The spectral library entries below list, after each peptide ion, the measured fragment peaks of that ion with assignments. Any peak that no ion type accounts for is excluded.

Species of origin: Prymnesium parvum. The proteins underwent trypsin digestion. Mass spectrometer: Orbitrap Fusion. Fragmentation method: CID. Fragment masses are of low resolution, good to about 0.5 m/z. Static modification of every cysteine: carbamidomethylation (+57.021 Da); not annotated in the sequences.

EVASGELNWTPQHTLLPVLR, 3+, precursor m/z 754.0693
282.18	11	b3-H2O
484.21	17	y4
544.33	8	b10²⁺
555.26	21	b6-H2O
587.37	100	y10²⁺
597.46	17	y5
637.87	52	y11²⁺
730.95	22	y12²⁺
782.30	7	b8-H2O
787.98	44	y13²⁺
844.66	24	y14²⁺
909.30	11	y15²⁺
937.49	17	b17²⁺ or y16²⁺
968.45	23	b9-H2O
969.42	11	b9-H2O M+1
981.05	27	y17²⁺
1016.58	56	y18²⁺
1087.37	20	b10
Confidence: 99%